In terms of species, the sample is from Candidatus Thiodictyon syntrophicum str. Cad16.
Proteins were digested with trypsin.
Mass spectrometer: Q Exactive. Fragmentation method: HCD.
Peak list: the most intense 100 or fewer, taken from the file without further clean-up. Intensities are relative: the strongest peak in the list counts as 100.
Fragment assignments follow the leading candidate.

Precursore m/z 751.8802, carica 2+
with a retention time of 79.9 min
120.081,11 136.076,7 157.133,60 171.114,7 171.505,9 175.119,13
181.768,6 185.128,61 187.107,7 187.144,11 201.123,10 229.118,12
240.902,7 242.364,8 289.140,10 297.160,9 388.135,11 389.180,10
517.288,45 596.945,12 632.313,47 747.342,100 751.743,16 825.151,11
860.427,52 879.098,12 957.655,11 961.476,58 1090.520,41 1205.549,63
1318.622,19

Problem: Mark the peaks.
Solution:
y6	747.342
y10	1205.549
b2	185.128
a2	157.133
y8	961.476
y7	860.427
y5	632.313
y4	517.288
y9	1090.520
y11	1318.622
y1	175.119
internal LD	229.118
internal LD-CO	201.123

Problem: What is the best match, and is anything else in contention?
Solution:
1. ALLDETIN[+0.9840]DGWVR (confidence 0.99)

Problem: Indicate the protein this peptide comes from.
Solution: Alpha-1,4 glucan phosphorylase (THSYN_07805, A0A2K8U5L3), residues 503 to 515.

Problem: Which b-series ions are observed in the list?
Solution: b2.

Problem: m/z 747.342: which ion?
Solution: m/z 747.342 is labelled y6, which refers to the last 6 residues (NDGWVR), charge 1+.

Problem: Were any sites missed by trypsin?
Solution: No site was missed.